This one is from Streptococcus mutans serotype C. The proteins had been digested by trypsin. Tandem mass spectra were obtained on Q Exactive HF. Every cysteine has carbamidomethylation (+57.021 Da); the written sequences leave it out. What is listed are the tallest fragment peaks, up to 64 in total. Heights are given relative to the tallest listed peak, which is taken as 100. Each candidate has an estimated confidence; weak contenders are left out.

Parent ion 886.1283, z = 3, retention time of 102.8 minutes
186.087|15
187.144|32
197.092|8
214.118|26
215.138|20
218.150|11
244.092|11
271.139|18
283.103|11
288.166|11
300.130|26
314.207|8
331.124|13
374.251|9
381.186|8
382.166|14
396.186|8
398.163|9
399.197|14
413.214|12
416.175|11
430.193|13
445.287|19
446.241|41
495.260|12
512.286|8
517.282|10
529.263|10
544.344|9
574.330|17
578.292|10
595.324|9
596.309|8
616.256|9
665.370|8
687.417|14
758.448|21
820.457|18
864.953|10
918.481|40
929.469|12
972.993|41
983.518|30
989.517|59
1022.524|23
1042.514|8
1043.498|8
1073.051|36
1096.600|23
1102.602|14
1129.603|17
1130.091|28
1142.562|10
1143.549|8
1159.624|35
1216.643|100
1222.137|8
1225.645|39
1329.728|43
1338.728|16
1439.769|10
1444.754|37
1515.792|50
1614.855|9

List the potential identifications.
VNGQLTVSENVADLGGLACALEAAKR (near certain)

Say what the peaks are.
- internal-GQ, 186.09
- internal-LT-CO, 187.14
- b2-NH3, 197.09
- b2, 214.12
- internal-LT, 215.14
- internal-EN, 244.09
- b3, 271.14
- internal-NGQ, 300.13
- internal-LTV, 314.21
- internal-SEN, 331.12
- y3, 374.25
- b4-H2O, 381.19
- b4, 399.20
- internal-NGQL, 413.21
- internal-VSEN, 430.19
- y4, 445.29
- y9++, 495.26
- b5, 512.29
- y5, 574.33
- b6-H2O, 595.32
- y13++, 665.37
- y6, 687.42
- y7, 758.45
- y17++, 864.95
- y8, 918.48
- y18++, 929.47
- y19++, 972.99
- y9, 989.52
- y20++, 1022.52
- b10, 1042.51
- y21++, 1073.05
- y10, 1102.60
- y11, 1159.62
- y12, 1216.64
- y24++, 1222.14
- y13, 1329.73
- y14, 1444.75
- y15, 1515.79
- y16, 1614.86

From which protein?
Endopeptidase (IGS65_006990, A0AAX1K123), residues 531 to 556 (not unique: other genes encoding it, 1).

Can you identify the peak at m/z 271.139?
You are looking at b3 at m/z 271.139, which corresponds to the first 3 residues (VNG), charge 1+.

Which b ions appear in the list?
b2, b3, b4, b5 and b10.

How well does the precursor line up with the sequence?
Computed m/z 886.1289, giving -0.7 ppm error.